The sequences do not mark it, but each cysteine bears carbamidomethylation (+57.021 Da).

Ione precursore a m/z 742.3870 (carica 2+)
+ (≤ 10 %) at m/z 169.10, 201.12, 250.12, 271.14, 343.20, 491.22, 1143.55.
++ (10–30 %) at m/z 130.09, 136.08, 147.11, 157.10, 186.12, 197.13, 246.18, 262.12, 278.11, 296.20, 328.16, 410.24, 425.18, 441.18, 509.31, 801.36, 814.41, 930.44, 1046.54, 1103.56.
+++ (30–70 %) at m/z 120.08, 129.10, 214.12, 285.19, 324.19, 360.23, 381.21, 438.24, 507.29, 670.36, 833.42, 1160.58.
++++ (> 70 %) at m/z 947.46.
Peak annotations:
147.11: y1
246.18: y2
360.23: y3
507.29: y4
670.36: y5
833.42: y6
947.46: y7
1046.54: y8
1103.56: y9
1160.58: y10
324.19: b3
381.21: b4
438.24: b5
814.41: b8
129.10: y1-18
130.09: y1-17
343.20: y3-17
930.44: y7-17
1143.55: y10-17
197.13: a2
296.20: a3
410.24: a5
157.10: internal VG
186.12: internal VN-28
214.12: internal VN
250.12: internal NY-28
262.12: internal FN
271.14: internal GVN
278.11: internal NY
328.16: internal GGVN
425.18: internal YFN
441.18: internal NYY
120.08: imm(F)
136.08: imm(Y)
ID: (-17.03)-QIVGGVNYYFNVK, probability 99%
Calculated mass: 1482.7507 Da
Precursor error: +5.9 ppm
Share of listed intensity explained: 92%
Bonds covered: 10 of 12
Source protein: Cystatin-D (CST5, P28325)
Residues: 77-89
Organism: Homo sapiens

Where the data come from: Derived from Homo sapiens. The sample: material: stimulated saliva; extract: LysC and trypsin digest; method: nano-LC C18 reversed phase, Q Exactive HF, top12 DDA HCD. MS/MS fragmentation: HCD.